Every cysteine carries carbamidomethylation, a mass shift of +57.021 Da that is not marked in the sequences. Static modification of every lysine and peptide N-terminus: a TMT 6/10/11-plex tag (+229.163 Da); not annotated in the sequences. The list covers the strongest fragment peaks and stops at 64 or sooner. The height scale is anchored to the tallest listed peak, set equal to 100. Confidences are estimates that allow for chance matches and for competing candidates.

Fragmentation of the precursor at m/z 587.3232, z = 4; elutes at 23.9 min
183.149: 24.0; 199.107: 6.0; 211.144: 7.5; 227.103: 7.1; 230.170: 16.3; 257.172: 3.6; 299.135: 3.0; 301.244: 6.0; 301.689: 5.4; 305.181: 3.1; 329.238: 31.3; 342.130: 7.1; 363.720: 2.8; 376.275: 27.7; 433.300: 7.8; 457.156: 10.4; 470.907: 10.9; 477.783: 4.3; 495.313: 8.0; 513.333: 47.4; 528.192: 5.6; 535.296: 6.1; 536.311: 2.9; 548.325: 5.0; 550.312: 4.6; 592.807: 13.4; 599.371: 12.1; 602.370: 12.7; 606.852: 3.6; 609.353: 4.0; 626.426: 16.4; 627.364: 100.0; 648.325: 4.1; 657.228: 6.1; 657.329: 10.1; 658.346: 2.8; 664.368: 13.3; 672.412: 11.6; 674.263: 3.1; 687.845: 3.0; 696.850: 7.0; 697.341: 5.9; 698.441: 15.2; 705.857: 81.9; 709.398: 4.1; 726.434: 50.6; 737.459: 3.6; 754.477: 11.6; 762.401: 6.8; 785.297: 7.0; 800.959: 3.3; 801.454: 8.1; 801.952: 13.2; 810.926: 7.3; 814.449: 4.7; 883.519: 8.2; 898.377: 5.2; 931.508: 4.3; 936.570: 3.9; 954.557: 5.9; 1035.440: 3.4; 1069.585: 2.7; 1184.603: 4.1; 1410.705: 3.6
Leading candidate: VPSNVPLPEDDAEQLHK
Confidence: 99%
Mods: only the fixed ones
Chemical formula: C98[13C]8H170N24[15N]2O33
Matched intensity: 72%
Neutral mass: 2345.264 Da
Order taken from the database: P2-N4, Q14-L15
Marked peaks: b4 at 627.364, y10^2 at 705.857, b5 at 726.434, b1 at 329.238, y1 at 376.275, int(PL-28) at 183.149, whole tag at 230.170, a5 at 698.441, y8^2 at 592.807, a4 at 599.371, y4 at 754.477, y10^3 at 470.907, int(PEDD) at 457.156, y9^2 at 657.329, y5 at 883.519, b3-18 at 495.313, int(PL) at 211.144, y12^2 at 810.926, int(PE) at 227.103, int(PED) at 342.130, y10-18^2 at 696.850, y11^2 at 762.401, y7^2 at 535.296, int(PE-28) at 199.107, a1 at 301.244, y6 at 954.557, y10-17^2 at 697.341, int(PEDDA) at 528.192, y6^2 at 477.783, y8 at 1184.603, y9-18^2 at 648.325, b4-18 at 609.353, b7 at 936.570, y2^2 at 257.172, y10 at 1410.705, int(PSN) at 299.135, y7 at 1069.585

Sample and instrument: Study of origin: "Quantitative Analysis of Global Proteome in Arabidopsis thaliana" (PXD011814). The analysed material came from Arabidopsis thaliana. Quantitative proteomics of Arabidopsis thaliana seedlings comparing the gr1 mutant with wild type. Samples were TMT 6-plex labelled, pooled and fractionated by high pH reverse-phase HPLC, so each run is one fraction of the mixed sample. Recorded for this sample: material: seedling. Peptides were generated by digestion with trypsin. Instrument = Q Exactive; fragmentation = HCD.